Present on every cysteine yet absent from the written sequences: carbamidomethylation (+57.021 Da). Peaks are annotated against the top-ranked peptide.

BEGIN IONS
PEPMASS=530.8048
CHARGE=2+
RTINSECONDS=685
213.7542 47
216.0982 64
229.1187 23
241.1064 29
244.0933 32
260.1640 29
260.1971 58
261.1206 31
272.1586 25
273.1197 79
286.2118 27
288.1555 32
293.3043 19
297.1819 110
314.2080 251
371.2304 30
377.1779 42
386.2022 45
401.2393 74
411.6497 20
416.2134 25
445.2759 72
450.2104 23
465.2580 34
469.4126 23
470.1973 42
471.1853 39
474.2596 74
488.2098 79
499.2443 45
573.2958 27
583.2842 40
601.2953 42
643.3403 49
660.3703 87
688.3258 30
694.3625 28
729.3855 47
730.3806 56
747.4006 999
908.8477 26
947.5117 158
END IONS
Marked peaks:
260.1971 → y2
445.2759 → y4
660.3703 → y6
747.4006 → y7
947.5117 → y8
474.2596 → y8 2+
314.2080 → b2
401.2393 → b3
371.2304 → y3-NH3
643.3403 → y6-NH3
729.3855 → y7-H2O
730.3806 → y7-NH3
465.2580 → y8-H2O 2+
297.1819 → b2-NH3
286.2118 → a2
216.0982 → SQ internal
273.1197 → QSG internal
288.1555 → K[Lactyl]S internal
386.2022 → SGQI internal
416.2134 → K[Lactyl]SQ internal
Putative IDs: {"LK[Lactyl]SQSGQIK": 0.75}
Observed mass: 1059.595 Da

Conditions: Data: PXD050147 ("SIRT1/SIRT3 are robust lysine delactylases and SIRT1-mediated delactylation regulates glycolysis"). The sample was obtained from Homo sapiens. Experimental condition: strain: HepG2; material: cells; health: hepatoblastoma; genotype: wild type; extract: lysine lactylation peptide enrichment (pan anti-Kla). Digestion enzyme: trypsin. The instrument in this experiment was Q Exactive HF; ions were fragmented by HCD.